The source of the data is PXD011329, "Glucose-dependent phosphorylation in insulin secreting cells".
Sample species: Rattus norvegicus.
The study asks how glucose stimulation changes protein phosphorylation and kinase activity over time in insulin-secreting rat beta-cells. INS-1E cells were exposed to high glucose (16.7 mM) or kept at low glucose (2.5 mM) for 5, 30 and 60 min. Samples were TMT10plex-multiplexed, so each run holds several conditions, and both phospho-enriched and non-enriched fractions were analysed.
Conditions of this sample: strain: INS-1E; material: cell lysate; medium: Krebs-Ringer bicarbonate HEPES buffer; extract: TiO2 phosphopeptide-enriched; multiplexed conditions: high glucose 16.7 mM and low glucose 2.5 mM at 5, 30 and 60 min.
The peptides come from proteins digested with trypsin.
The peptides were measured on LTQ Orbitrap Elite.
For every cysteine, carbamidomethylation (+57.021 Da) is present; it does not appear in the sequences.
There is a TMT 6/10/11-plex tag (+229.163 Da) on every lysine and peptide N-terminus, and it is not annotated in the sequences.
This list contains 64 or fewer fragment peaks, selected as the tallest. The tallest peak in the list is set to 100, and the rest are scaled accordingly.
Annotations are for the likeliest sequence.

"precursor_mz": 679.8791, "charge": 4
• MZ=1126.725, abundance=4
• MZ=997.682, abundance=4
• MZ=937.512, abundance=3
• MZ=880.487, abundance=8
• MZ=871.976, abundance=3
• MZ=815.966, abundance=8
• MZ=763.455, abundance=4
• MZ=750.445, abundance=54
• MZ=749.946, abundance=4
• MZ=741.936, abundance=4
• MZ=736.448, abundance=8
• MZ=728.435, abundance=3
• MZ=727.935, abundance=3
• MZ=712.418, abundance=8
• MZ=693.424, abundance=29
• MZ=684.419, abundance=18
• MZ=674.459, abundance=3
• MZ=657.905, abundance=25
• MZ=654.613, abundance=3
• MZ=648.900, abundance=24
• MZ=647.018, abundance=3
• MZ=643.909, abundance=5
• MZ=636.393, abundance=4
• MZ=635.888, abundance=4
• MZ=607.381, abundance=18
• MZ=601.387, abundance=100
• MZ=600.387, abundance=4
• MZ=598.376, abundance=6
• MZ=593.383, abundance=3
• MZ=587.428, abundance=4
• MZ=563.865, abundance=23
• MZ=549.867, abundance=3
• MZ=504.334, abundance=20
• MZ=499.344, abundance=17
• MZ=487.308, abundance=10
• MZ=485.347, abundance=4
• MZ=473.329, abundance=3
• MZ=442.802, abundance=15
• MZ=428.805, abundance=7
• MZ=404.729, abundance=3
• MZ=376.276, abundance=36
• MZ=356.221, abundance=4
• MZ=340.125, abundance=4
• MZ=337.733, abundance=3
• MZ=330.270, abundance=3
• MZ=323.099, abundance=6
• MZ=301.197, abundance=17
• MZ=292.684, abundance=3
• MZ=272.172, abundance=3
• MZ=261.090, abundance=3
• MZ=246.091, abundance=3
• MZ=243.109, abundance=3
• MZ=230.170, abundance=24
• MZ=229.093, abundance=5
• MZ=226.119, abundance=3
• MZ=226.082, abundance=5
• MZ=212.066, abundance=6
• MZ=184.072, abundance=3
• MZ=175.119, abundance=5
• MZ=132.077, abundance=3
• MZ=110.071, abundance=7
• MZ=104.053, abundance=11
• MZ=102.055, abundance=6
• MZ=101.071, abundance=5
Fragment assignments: 101.07 -> imm(Q), 102.06 -> imm(E), 104.05 -> imm(M), 226.12 -> int QP, 229.09 -> int NN, 230.17 -> whole tag, 243.11 -> int NQ, 246.09 -> int NM, 261.09 -> int ME, 292.68 -> y3-17^2, 301.20 -> y3^2, 337.73 -> b2^2, 356.22 -> int LIE, 376.28 -> y1, 442.80 -> b4^2, 487.31 -> y2-17, 499.34 -> b5^2, 504.33 -> y2, 563.87 -> b6^2, 587.43 -> b1, 598.38 -> b7-18^2, 601.39 -> y3, 607.38 -> b7^2, 648.90 -> b8-18^2, 657.91 -> b8^2, 674.46 -> b2, 684.42 -> b9-18^2, 693.42 -> b9^2, 712.42 -> y4-17, 741.94 -> b10-17^2, 750.45 -> b10^2, 815.97 -> b11^2, 871.98 -> b12-17^2, 880.49 -> b12^2, 937.51 -> b13^2, 997.68 -> b5, 1126.73 -> b6
Candidates, best first:
* KSPLIESTANMENNQPQK 99%
Mods: only the fixed ones; Chemical formula: C108[13C]12H201N28[15N]3O37S; Precursor mass error: +1.4 ppm; Intensity explained: 82%; Bond coverage: 15 of 17; Protein match: Protein phosphatase 1 regulatory subunit 12A (Ppp1r12a, Q10728); Organism: Rattus norvegicus; Order taken from the database: P3-L4, N14-Q15